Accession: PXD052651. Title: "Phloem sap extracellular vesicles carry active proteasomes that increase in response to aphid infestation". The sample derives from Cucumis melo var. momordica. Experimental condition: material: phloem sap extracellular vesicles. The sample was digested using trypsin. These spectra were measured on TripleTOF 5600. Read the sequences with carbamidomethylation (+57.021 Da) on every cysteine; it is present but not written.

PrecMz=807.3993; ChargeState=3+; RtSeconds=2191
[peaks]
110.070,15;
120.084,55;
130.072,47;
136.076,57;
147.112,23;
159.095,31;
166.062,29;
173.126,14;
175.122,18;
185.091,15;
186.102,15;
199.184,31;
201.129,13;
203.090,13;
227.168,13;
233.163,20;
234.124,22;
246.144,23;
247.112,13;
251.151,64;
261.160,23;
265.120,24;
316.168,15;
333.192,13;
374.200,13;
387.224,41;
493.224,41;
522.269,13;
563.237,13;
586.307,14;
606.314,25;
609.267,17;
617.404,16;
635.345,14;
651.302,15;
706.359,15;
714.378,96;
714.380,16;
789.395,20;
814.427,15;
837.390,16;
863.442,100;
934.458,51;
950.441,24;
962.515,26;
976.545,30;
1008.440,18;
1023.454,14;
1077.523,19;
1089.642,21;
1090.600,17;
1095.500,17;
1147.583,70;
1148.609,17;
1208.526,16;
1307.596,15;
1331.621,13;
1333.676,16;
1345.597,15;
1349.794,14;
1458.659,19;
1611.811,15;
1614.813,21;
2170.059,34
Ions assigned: [(110.070, "immonium H"), (147.112, "y1"), (247.112, "y3(2+)"), (251.151, "b2"), (316.168, "y2-NH3"), (333.192, "y2"), (493.224, "y3"), (522.269, "b5"), (606.314, "y4"), (635.345, "b6"), (789.395, "y6-NH3"), (863.442, "y7"), (962.515, "y8"), (1147.583, "y10"), (1333.676, "y11"), (1458.659, "b13"), (2170.059, "y19")]
Assignment: IHGVDLHEGEWGQVGSIICWK
P(correct): 99%
Other contenders: nothing close
Modifications: only the fixed ones
Chemical formula: C109H162N30O31S
Monoisotopic mass: 2419.1743 Da
Mass error: +0.7 ppm
Bonds covered: 11 of 20
Protein match: MLP-like protein 43 isoform X2 (E5676_scaffold577G00060, A0A5D3DIZ6)
Protein positions: 39-59
Taxon: Cucumis melo
Neutral mass: 2419.176 Da
Residues the ladder does not order: I1-H2, G3-D5, H7-E10, G12-Q13, G15-I17